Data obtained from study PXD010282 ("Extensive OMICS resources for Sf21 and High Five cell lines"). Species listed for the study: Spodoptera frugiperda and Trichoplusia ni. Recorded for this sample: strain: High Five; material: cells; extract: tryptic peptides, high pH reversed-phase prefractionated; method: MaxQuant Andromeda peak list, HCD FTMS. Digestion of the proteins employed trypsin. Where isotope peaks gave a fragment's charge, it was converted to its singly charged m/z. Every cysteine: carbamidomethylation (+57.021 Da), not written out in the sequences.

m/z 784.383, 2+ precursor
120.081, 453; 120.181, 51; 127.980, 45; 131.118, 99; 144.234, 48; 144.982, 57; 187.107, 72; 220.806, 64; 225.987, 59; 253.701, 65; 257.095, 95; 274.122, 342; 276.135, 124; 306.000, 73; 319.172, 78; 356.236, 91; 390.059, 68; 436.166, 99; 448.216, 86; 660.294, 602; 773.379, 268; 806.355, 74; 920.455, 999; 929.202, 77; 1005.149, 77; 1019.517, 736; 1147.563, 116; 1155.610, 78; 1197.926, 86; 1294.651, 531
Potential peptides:
1) LCFQVFLPDESGR	99%
Modified residues: only the fixed ones
Elemental formula: C70H106N18O21S
Monoisotopic mass: 1566.7501 Da
Bonds covered: 8 of 12
Measured neutral mass: 1566.751 Da
Assignments:
- 120.081: immonium F
- 274.122: b2
- 276.135: int FQ
- 319.172: y3
- 436.166: int CFQ
- 448.216: y4
- 660.294: y6
- 773.379: y7
- 920.455: y8
- 1019.517: y9
- 1147.563: y10
- 1294.651: y11